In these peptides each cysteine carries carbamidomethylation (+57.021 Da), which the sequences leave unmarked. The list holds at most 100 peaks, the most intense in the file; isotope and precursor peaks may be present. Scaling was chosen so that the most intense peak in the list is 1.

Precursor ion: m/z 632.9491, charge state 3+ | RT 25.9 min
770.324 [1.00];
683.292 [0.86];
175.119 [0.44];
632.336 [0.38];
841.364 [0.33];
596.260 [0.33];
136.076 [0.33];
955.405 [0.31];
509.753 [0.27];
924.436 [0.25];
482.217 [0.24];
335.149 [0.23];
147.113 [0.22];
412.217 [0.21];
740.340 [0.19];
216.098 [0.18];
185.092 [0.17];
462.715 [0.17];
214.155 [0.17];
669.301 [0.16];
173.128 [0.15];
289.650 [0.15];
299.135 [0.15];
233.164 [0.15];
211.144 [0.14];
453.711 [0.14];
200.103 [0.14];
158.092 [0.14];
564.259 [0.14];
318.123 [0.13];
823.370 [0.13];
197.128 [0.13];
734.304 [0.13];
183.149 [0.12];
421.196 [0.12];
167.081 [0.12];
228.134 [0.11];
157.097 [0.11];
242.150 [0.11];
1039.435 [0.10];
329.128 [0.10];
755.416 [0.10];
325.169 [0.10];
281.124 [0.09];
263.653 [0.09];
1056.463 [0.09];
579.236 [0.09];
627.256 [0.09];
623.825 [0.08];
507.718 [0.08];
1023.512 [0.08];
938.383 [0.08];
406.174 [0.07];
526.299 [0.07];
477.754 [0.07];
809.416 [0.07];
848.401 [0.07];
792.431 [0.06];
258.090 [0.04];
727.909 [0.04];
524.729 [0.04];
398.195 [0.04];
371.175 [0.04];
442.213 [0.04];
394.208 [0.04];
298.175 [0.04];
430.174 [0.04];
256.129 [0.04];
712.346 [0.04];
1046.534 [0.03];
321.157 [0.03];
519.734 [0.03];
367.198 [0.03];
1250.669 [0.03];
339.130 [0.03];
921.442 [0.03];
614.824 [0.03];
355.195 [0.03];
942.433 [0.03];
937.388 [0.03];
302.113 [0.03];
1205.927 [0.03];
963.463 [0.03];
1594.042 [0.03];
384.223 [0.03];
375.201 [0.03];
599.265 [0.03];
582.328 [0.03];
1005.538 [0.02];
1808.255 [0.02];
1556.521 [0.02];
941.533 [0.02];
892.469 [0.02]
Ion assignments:
* 175.12 = y1 +R
* 335.15 = y2 +C
* 482.22 = y3 +F
* 596.26 = y4 +N
* 683.29 = y5 +S
* 770.32 = y6 +S
* 841.36 = y7 +A
* 955.41 = y8 +N
* 211.14 = b2 +LP
* 298.18 = b3 +S
* 412.22 = b4 +N
* 669.30 = b6 +PC
* 740.34 = b7 +A
* 942.43 = b9 +TT
* 158.09 = y1-NH3
* 318.12 = y2-NH3
* 579.24 = y4-NH3
* 937.39 = y8-H2O
* 938.38 = y8-NH3
* 734.30 = y13-H2O++
* 394.21 = b4-H2O
* 823.37 = b8-H2O
* 183.15 = a2
* 384.22 = a4
* 712.35 = a7
* 157.10 = PS-CO internal
* 167.08 = PS-H2O internal
* 185.09 = PS internal
* 216.10 = TN internal
* 258.09 = PC internal
* 281.12 = PSN-H2O internal
* 299.14 = PSN internal
* 329.13 = PCA internal
* 430.17 = PCAT internal
* 627.26 = PSNPCA internal
Sequence: LPSNPCATTNASSNFCR
How sure: 0.99
Other candidates: none
PTMs: only the fixed ones | Elemental formula: C76H121N25O28S2 | Calculated monoisotopic mass: 1895.8254 Da | Error: +0.0 ppm | Intensity explained: 56% | Backbone bonds with an ion: 13 of 16 | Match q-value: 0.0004 | From protein: IF rod domain-containing protein (LOC102176457, A0A452F292) | Protein positions: 367-383 | Stretches of unproven order: L1-P2, P5-C6

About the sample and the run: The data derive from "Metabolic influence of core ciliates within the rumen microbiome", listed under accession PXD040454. Sample source (organism): Capra hircus. Experimental condition: material: rumen fluid. Enzyme used for proteolysis: trypsin. Data acquired on Q Exactive HF.